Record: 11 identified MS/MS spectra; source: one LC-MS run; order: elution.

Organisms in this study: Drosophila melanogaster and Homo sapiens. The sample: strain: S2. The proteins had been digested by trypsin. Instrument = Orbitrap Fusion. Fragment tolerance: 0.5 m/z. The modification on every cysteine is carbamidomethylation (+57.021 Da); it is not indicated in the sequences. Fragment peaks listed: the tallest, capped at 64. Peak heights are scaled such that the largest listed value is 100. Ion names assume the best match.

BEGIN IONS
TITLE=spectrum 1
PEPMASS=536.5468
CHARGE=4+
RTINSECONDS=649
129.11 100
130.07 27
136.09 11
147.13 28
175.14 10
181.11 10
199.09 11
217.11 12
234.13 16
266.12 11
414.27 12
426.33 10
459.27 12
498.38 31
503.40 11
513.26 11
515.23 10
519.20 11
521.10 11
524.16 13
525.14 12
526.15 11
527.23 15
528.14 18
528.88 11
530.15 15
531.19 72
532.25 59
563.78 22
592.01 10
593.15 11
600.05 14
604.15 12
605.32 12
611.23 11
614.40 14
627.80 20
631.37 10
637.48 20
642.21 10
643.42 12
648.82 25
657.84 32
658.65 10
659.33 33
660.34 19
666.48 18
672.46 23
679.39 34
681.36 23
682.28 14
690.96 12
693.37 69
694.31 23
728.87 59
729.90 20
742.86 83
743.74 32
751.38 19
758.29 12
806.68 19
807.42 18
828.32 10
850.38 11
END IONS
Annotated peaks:
129.11	a1+ or y1-H2O+
147.13	y1+
234.13	y2+
414.27	b8++
498.38	b10++
513.26	y5-H2O+
531.19	y5+
563.78	b11++
614.40	b12++
657.84	b13++
659.33	y6+
693.37	b14++
742.86	b15++
758.29	y7+
Call: RGPSATTRPAMTSAVKPTVSK
Assignment confidence: near certain
Order taken from the database: R1-R8, P9-A10, P17-V19

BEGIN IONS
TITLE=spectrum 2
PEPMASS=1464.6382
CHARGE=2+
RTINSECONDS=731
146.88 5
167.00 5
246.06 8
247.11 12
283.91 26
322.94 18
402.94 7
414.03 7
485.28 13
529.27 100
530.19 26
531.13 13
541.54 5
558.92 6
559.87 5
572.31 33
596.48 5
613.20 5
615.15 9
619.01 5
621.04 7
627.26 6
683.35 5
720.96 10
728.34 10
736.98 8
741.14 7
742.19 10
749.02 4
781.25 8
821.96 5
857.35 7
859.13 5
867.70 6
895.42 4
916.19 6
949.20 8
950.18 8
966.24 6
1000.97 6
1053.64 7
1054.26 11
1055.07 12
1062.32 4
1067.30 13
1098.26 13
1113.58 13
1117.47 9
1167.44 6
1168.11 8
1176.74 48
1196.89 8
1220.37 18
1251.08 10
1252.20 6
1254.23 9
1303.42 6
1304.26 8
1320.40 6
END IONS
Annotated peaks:
246.06	y2+
402.94	b4+
414.03	y4-H2O+
529.27	y5+
530.19	y5+ isotope
627.26	y6-NH3+
741.14	y7-NH3+
916.19	b9-NH3+
949.20	y9-NH3+
966.24	y9+
1055.07	y21-H2O++
1062.32	y10-H2O+
1167.44	y11+
1176.74	y23++
1220.37	y24++
1254.23	y12+
1304.26	b13-H2O+
1320.40	y26++
Call: SSNNSSPQMQSSSPSPASSNHANDPADVK
Assignment confidence: very likely
Order taken from the database: S1-N3, P7-A17, S19-N20, H21-D24, P25-D27, V28-K29

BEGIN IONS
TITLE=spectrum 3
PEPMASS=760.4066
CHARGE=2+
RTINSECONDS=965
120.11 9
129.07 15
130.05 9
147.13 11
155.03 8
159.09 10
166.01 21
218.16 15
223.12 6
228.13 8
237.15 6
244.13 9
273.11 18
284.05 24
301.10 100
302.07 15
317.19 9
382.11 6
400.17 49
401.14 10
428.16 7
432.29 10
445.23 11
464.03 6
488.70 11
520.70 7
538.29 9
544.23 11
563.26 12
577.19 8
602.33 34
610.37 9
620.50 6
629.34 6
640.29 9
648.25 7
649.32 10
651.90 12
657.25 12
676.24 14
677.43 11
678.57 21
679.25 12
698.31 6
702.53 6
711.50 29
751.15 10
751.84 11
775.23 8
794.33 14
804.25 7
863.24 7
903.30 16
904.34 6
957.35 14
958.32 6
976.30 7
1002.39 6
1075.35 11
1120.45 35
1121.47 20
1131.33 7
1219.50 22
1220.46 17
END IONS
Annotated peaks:
273.11	a2+
301.10	b2+
317.19	y3+
382.11	b3-H2O+
400.17	b3+
401.14	b3+ isotope
428.16	y4-NH3+
432.29	b6++
445.23	y4+
488.70	b7++
538.29	b8++
544.23	y5+
563.26	b4+
602.33	b9++
610.37	y10++
640.29	y6-NH3+
651.90	b10++
657.25	y6+
698.31	a5+
751.15	parent-H2O++
794.33	y7+
863.24	b6+
957.35	y8+
976.30	b7+
1075.35	b8+
1120.45	y9+
1121.47	y9+ isotope
1219.50	y10+
1220.46	y10+ isotope
Call: YHVYYHLVQVAK
Assignment confidence: near certain
Protein: Eukaryotic translation initiation factor 3 subunit M (eIF3m, Q7JVI3) | Order taken from the database: Y1-H2, A11-K12

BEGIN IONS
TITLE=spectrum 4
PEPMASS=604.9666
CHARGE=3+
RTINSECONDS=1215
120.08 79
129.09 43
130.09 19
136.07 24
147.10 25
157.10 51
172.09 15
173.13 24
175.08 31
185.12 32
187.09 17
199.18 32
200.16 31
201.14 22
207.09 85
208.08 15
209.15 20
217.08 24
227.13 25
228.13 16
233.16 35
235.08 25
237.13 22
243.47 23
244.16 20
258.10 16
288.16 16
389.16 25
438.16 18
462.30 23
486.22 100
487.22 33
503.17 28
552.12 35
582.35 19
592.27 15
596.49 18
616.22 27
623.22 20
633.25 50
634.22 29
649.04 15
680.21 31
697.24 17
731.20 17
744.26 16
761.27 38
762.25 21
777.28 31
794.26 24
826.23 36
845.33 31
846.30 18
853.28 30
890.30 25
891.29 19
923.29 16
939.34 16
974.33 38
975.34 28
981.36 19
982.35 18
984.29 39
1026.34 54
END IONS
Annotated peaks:
120.08	imm(F)
157.10	y1-H2O+
175.08	y1+
237.13	b2+
288.16	y2+
389.16	y3+
462.30	b9++
486.22	y4+
487.22	y4+ isotope
552.12	b5+
616.22	y5-NH3+
623.22	b6+
633.25	y5+
680.21	b7+
744.26	y6-NH3+
761.27	y6+
762.25	y6+ isotope
794.26	b8+
890.30	y7+
923.29	b9+
Call: HVSIDAGNEEQFPTLR
Assignment confidence: near certain
Order taken from the database: H1-V2, S3-D5

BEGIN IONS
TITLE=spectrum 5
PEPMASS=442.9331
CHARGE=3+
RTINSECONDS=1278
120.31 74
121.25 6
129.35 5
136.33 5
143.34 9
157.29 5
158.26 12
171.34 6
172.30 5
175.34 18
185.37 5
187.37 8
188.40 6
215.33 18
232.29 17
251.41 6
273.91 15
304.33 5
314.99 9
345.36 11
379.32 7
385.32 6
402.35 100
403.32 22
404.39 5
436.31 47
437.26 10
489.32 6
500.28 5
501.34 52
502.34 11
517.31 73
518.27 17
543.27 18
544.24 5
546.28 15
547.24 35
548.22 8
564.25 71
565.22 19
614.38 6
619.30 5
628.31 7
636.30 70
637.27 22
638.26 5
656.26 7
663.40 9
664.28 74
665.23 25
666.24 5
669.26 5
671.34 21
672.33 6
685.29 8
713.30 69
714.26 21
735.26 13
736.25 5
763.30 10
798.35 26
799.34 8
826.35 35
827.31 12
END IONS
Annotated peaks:
175.34	y1+
232.29	y2+
251.41	y5++
345.36	y3+
385.32	y4-NH3+
402.35	y4+
403.32	y4+ isotope
501.34	y5+
502.34	y5+ isotope
543.27	b5+
544.24	b5+ isotope
614.38	y6+
656.26	b6+
671.34	y7+
672.33	y7+ isotope
713.30	b7+
714.26	b7+ isotope
826.35	b8+
827.31	b8+ isotope
Call: IRGDTLGLVGLGR
Assignment confidence: near certain
Protein: C-terminal-binding protein (CtBP, O46036) | Order taken from the database: I1-T5

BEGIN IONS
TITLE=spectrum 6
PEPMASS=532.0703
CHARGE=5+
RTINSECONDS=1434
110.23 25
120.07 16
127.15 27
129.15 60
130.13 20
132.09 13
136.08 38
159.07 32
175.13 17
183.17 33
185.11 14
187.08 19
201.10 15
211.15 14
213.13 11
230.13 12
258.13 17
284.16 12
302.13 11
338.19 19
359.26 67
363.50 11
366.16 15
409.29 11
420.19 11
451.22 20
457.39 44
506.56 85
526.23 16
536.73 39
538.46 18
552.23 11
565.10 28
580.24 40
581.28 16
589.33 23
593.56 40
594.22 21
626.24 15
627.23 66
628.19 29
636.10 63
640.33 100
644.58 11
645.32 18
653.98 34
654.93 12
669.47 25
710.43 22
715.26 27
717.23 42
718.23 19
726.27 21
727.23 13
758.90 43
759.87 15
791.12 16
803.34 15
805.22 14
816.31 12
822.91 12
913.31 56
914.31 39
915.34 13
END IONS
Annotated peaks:
136.08	imm(Y)
159.07	imm(W)
175.13	y1+
258.13	a2+
359.26	y5++
451.22	y3+
457.39	y7++
506.56	b8++ or y12+++
580.24	y4+
581.28	y4+ isotope
589.33	y9++
653.98	y10++
669.47	y16+++
710.43	y11++
715.26	y17+++
717.23	y5+
718.23	y5+ isotope
758.90	y12++
791.12	b13++ or y19+++
816.31	y6+
822.91	y13++
913.31	y7+
914.31	y7+ isotope
Call: VWDLHMETKPIETYPVHEYLR
Assignment confidence: near certain
Order taken from the database: V1-L4, M6-T8, T13-Y14, Y19-L20

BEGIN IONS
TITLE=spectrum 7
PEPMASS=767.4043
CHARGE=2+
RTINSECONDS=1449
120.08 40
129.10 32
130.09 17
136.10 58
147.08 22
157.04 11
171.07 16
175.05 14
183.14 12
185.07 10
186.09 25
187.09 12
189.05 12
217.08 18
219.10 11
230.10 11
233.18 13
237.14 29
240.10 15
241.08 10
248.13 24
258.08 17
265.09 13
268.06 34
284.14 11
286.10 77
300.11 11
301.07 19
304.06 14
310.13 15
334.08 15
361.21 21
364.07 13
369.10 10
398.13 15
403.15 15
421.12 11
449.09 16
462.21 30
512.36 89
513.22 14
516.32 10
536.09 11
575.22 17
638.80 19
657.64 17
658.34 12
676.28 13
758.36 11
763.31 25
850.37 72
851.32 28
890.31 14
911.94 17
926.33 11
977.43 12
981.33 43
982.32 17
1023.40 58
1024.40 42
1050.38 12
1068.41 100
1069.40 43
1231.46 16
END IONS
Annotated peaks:
157.04	y1-H2O+
175.05	y1+
186.09	b2+
284.14	b3-NH3+
301.07	b3+
398.13	b4+
403.15	y3+
512.36	y9++
516.32	y4+
758.36	parent-H2O++
926.33	y8+
1023.40	y9+
1024.40	y9+ isotope
Call: NADPLPPEALLNNR
Assignment confidence: very likely
Order taken from the database: N1-A2, P7-L10

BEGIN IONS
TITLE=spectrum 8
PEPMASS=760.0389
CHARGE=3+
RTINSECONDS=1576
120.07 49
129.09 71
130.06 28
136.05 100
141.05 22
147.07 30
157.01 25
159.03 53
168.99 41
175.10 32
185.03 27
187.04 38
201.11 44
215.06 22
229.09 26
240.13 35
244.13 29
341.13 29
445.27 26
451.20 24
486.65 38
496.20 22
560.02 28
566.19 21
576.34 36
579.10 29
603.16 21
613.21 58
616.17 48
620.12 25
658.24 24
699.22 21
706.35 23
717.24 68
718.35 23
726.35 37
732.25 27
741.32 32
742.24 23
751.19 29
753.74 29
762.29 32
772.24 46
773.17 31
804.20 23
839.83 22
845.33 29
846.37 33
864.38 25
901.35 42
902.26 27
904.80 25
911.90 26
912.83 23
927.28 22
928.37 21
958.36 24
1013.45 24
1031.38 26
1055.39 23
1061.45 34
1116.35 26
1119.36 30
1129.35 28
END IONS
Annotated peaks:
120.07	imm(F)
157.01	y1-H2O+
175.10	y1+
451.20	y8++
566.19	b13-H2O++
603.16	b6-NH3+ or y5-NH3+
620.12	b6+ or y5+
658.24	y15++
699.22	y6-H2O+
717.24	y6+
718.35	y6+ isotope
772.24	b19-H2O++
804.20	y7+
901.35	y8+
902.26	y8+ isotope
958.36	y9+
1055.39	y11-NH3+
1129.35	y12+
Call: MFAGNVVTGSGGAGGGGPSPGQFLR
Assignment confidence: very likely
Protein: Smrter, isoform G (Smr, M9PGZ8) | Order taken from the database: M1-S10, G11-A13, P20-L24

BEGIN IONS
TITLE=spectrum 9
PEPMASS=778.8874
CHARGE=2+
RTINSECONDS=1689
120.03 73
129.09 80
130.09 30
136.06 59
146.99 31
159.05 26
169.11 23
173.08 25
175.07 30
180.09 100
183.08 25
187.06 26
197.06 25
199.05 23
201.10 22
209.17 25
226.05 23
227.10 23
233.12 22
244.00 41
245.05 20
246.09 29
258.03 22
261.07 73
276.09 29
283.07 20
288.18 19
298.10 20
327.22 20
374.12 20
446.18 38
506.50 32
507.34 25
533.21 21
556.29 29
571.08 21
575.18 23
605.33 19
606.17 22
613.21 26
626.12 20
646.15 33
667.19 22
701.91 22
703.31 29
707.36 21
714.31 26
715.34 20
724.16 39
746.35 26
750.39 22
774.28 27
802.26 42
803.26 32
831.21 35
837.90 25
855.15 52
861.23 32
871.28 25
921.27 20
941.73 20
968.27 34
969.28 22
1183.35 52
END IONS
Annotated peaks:
129.09	y1-H2O+
136.06	imm(Y)
146.99	y1+
233.12	a2+
258.03	y2-H2O+
261.07	b2+
276.09	y2+
374.12	b3+
446.18	y4+
571.08	b5-H2O+
724.16	y6+
855.15	y7+
968.27	y8+
969.28	y8+ isotope
1183.35	y10+
Call: LM[Oxidation]ISQLMYDGLEK
Assignment confidence: near certain
Protein: Cleavage stimulation factor subunit 1 (CstF50, Q9V9V0) | Order taken from the database: L1-M2, S4-Q5, Y8-D9, G10-L11

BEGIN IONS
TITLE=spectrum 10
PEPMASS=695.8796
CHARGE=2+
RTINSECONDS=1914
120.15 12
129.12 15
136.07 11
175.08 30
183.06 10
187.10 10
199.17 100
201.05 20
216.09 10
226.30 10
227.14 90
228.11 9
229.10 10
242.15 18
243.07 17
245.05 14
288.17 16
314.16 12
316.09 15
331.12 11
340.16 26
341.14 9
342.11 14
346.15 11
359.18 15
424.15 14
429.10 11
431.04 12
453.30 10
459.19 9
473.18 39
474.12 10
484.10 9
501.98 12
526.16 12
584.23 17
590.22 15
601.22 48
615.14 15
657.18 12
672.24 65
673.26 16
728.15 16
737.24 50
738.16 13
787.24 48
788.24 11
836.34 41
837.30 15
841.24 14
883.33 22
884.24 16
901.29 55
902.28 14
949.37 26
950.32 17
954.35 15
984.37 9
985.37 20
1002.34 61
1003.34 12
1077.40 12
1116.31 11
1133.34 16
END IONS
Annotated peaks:
120.15	imm(F)
175.08	y1+
183.06	b2-H2O+
201.05	b2+
314.16	b3+
346.15	y3+
424.15	b4-H2O+
459.19	y4+
590.22	y5+
737.24	y6+
738.16	y6+ isotope
836.34	y7+
837.30	y7+ isotope
949.37	y8+
950.32	y8+ isotope
1077.40	y9+
Call: EALQLVFMLGNR
Assignment confidence: very likely
Protein: Integrator complex subunit 4 (IntS4, Q9W3E1) | Order taken from the database: E1-A2, G10-N11

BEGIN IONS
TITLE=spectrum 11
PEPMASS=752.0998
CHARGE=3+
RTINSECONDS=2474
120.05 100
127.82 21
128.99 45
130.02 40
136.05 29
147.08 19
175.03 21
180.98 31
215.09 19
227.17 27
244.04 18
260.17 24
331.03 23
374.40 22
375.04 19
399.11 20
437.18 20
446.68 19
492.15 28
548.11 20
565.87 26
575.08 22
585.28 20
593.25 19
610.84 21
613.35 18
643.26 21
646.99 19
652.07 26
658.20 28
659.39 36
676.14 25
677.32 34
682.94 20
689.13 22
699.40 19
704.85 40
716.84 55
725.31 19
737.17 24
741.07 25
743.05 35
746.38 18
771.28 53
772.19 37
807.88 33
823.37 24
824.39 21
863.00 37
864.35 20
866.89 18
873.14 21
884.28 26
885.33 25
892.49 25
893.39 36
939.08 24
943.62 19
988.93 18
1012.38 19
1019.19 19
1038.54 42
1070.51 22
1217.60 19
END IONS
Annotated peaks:
120.05	imm(F)
128.99	y1-H2O+
136.05	imm(Y)
147.08	y1+
260.17	y2+
331.03	y3+
492.15	b4+
593.25	b10++
658.20	y6+
676.14	b6+
716.84	y13++
771.28	y7+
823.37	b7+
884.28	y8+
893.39	b8-NH3+
988.93	b18-H2O++
1012.38	y9+
1038.54	b9+
Call: KSLYAIFSQFGQILDIVALK
Assignment confidence: near certain
Protein: U1 small nuclear ribonucleoprotein A (snf, P43332) | Order taken from the database: K1-Y4, A5-I6, S8-Q9, D15-V17